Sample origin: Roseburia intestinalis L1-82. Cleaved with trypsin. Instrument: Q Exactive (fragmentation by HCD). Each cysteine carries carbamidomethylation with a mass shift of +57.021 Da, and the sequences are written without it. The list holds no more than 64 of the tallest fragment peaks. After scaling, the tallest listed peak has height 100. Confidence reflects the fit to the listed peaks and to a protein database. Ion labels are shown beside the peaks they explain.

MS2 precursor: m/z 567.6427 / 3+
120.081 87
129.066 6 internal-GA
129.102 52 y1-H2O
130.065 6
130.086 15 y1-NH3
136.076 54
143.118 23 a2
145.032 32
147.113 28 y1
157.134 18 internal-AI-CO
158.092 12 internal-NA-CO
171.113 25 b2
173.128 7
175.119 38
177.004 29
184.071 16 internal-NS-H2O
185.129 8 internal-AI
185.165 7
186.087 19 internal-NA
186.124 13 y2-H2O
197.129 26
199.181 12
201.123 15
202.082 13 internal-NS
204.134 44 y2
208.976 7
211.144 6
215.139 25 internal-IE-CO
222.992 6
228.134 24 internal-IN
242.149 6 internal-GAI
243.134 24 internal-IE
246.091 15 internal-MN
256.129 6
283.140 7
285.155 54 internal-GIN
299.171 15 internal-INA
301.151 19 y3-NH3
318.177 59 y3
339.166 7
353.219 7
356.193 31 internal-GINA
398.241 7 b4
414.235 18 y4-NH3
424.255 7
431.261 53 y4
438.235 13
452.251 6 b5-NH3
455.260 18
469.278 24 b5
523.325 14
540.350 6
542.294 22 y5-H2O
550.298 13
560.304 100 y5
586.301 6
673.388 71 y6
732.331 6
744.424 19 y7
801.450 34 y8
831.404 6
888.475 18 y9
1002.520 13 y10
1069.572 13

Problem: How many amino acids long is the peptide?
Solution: Length: 17 residues.

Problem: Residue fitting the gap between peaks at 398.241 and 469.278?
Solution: They sit 71.037 apart, and that matches alanine (A) (residue mass 71.037).

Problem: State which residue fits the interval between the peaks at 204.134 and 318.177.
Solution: Between the peaks lies a gap of 114.043, matching asparagine (N), for which the residue mass is 114.043.

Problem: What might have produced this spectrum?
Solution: LGINAVMNSGAIELNGK
Confidence in the match: high, 99%
Could also be: nothing close

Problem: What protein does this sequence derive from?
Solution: 4-O-beta-D-mannosyl-D-glucose phosphorylase (ROSINTL182_05475, C7G6G2), residues 69 to 85; the same sequence is also encoded elsewhere (other genes: 1).